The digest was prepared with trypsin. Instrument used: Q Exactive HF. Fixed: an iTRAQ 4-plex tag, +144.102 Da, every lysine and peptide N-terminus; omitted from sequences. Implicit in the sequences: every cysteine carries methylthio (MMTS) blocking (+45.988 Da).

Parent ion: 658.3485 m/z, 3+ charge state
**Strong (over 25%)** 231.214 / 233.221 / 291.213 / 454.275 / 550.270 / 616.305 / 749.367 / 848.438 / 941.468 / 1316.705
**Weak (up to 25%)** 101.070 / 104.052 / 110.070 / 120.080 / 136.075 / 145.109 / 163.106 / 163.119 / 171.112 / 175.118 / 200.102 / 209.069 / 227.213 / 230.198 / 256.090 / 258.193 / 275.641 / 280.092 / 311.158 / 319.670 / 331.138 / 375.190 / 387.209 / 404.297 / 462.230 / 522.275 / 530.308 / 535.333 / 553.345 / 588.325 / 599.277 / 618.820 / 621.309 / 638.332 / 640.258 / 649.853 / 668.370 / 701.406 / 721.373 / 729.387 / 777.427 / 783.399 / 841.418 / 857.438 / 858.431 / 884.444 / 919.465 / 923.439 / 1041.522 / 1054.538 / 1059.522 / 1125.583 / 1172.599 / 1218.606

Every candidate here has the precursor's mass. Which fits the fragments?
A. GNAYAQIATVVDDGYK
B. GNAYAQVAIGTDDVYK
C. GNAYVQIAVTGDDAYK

Candidate B, GNAYAQVAIGTDDVYK. The b and y ions that match come to 6 for A, 15 for B and 4 for C.

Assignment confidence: high, 99%
Peak labels: 101.070 = imm(Q) | 136.075 = imm(Y) | 145.109 = cleaved tag | 171.112 = int VA | 200.102 = int AQ | 291.213 = y1 | 387.209 = b3 | 454.275 = y2 | 462.230 = y7-18(2+) | 522.275 = a4 | 535.333 = y3-18 | 550.270 = b4 | 553.345 = y3 | 621.309 = b5 | 668.370 = y4 | 721.373 = a6 | 749.367 = b6 | 783.399 = y5 | 848.438 = b7 | 884.444 = y6 | 919.465 = b8 | 941.468 = y7 | 1054.538 = y8 | 1125.583 = y9 | 1172.599 = b11-18